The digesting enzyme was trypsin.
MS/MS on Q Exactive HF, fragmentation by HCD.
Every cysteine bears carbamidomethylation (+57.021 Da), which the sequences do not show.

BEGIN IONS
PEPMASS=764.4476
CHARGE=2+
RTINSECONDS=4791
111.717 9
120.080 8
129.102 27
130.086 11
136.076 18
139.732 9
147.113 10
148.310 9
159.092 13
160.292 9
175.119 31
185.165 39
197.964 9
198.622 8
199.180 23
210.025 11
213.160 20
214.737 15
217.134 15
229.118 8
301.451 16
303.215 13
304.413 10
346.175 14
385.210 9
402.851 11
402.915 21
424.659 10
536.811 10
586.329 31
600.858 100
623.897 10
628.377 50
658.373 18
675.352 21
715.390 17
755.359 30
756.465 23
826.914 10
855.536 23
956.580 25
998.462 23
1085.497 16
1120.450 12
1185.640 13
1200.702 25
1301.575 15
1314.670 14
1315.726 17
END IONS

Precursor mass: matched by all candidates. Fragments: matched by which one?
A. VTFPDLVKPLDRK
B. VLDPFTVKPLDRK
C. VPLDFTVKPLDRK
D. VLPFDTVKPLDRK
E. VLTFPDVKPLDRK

Final answer: B, VLDPFTVKPLDRK.

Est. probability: 99%
Annotated peaks: y1 = 147.113 | y2 = 303.215 | y5 = 628.377 | y6 = 756.465 | y7 = 855.536 | y8 = 956.580 | y10 = 1200.702 | y10++ = 600.858 | y11 = 1315.726 | y11++ = 658.373 | b2 = 213.160 | y1-H2O = 129.102 | y1-NH3 = 130.086 | a2 = 185.165 | int. LD = 229.118 | int. PFT = 346.175 | immonium F = 120.080